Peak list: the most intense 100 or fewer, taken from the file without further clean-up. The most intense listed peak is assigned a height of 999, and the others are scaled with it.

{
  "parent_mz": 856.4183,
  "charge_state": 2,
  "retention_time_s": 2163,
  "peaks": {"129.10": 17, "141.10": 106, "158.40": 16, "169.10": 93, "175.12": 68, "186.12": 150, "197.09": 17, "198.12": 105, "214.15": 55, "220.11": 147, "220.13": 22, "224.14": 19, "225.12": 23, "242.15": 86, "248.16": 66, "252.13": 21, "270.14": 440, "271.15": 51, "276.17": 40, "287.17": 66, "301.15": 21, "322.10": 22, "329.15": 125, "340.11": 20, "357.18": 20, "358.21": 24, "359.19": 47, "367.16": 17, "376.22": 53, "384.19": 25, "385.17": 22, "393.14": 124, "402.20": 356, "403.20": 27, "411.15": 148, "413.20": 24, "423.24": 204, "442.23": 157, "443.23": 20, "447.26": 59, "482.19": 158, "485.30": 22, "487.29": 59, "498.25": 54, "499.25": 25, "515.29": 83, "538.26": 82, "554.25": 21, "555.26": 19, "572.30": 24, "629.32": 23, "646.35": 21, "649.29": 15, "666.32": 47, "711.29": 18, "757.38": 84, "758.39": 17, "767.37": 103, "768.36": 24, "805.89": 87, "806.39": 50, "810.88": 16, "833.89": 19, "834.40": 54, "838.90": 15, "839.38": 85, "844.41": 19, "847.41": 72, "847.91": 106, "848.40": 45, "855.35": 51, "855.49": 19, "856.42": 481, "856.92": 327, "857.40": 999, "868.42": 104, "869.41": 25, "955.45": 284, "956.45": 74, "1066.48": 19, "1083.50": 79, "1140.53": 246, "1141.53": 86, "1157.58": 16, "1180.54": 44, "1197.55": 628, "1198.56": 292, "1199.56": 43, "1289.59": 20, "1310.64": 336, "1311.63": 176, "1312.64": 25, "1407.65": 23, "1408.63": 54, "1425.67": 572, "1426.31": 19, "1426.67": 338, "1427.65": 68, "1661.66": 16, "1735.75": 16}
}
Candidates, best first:
  TK[Carbamidomethyl]DLGGQSTTQDFTR: 75%
  something unlisted: 25%
Peaks accounted for:
- y1, 175.12
- y2, 276.17
- y3, 423.24
- y4, 538.26
- y5, 666.32
- y6, 767.37
- y7, 868.42
- y8, 955.45
- y9, 1083.50
- y10, 1140.53
- y11, 1197.55
- y12, 1310.64
- y13, 1425.67
- y14++, 805.89
- b2, 287.17
- b3, 402.20
- b4, 515.29
- b5, 572.30
- b6, 629.32
- b7, 757.38
- b8, 844.41
- b12, 1289.59
- y5-NH3, 649.29
- y9-NH3, 1066.48
- y11-NH3, 1180.54
- y13-H2O, 1407.65
- y13-NH3, 1408.63
- b2-NH3, 270.14
- b3-H2O, 384.19
- b3-NH3, 385.17
- b4-NH3, 498.25
- a4, 487.29
- p-H2O++, 847.41
- p-NH3++, 847.91
- p++, 856.42
- int. K[Carbamidomethyl]D, 301.15
- b2-NH3 M+1, 271.15
- b3 M+1, 403.20
- b4-NH3 M+1, 499.25
- b7 M+1, 758.39
- y14++ M+1, 806.39
- p++ M+1, 856.92
- y10 M+1, 1141.53
- y11 M+1, 1198.56
- y11 M+2, 1199.56
- y12 M+1, 1311.63
- y12 M+2, 1312.64
- y13 M+1, 1426.67

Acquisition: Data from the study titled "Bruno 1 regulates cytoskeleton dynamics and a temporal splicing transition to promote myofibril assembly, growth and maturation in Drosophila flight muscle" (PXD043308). In terms of species, the sample is from Drosophila melanogaster. Recorded for this sample: material: flight muscle. enzyme=trypsin. The mass spectrometer used was Q Exactive HF, with HCD as the fragmentation method.